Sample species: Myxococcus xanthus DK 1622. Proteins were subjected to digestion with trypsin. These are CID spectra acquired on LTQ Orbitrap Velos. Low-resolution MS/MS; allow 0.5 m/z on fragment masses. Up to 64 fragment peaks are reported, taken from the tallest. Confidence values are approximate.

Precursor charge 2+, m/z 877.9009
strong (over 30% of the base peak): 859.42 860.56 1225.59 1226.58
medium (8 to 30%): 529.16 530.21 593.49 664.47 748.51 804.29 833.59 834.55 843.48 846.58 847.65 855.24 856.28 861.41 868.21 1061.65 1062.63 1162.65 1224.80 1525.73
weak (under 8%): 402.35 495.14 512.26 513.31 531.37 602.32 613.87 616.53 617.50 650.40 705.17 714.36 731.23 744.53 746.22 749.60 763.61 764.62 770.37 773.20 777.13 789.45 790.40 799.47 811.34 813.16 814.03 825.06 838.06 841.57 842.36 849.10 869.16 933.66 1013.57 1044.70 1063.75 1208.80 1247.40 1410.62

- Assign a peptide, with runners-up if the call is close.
  TQDGQPDTTFAPEGYK
Match probability: 99%

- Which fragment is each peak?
  593.49 -> y5 | 664.47 -> y6 | 811.34 -> y7 | 1013.57 -> y9 | 1225.59 -> y11 | 1525.73 -> y14 | 763.61 -> y14²⁺ | 402.35 -> b4 | 530.21 -> b5 | 843.48 -> b8 | 1162.65 -> b11 | 1208.80 -> y11-NH3 | 512.26 -> b5-H2O | 714.36 -> a7 | 531.37 -> b5 13C | 1226.58 -> y11 13C

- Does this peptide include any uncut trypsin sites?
  No missed sites.

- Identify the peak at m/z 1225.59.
  The peak at m/z 1225.59 is y11: the last 11 residues (PDTTFAPEGYK), charge 1+.

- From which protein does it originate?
  Conserved domain protein (MXAN_5024, Q1D2E4), residues 329 to 344.

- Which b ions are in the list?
  b4, b5, b8 and b11.